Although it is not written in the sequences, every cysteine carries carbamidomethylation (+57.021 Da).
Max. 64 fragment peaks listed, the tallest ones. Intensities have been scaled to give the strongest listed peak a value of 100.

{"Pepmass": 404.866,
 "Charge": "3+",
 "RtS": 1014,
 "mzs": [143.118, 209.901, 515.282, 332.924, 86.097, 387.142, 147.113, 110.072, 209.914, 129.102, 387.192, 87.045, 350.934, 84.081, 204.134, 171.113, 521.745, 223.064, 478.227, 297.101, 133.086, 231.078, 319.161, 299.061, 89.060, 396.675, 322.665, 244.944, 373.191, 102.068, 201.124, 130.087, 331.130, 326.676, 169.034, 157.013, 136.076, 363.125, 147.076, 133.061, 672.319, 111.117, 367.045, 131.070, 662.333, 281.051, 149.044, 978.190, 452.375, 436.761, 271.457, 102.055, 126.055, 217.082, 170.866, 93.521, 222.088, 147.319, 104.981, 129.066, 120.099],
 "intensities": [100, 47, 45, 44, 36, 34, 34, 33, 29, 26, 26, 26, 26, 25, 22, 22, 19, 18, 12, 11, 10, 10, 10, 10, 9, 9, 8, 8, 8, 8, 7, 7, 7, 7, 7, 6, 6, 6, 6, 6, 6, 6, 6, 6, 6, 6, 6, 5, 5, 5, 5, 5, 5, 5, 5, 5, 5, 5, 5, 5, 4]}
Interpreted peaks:
m/z 147.11: y1
m/z 204.13: y2
m/z 319.16: y3
m/z 515.28: y5
m/z 326.68: y6(2+)
m/z 478.23: y9(2+)
m/z 521.75: y10(2+)
m/z 171.11: b2
m/z 129.10: y1-H2O
m/z 130.09: y1-NH3
m/z 143.12: a2
m/z 84.08: K-NH3 immonium
m/z 110.07: H immonium
Interpretation: AVSSDTHPVN[+0.9840]GK (near certain, 99%)
Modifications: deamidation on N10 | Formula: C50H81N15O20 | Theoretical neutral mass: 1211.5782 Da | Matched intensity: 40% | Cleavages seen: 7 of 11 | Neutral mass: 1211.576 Da

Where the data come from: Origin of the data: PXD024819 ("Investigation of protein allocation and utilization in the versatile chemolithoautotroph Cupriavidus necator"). Source organism: Cupriavidus necator H16. The sample: strain: H16 (DSM 428); genome: GCA_000009285.2; material: whole cells; setting: chemostat steady state; medium: minimal medium, ammonium limitation (fructose carbon source); dilution rate: 0.20 per hour. The digestion used trypsin. Instrument used: Q Exactive HF. Fragmentation used: HCD.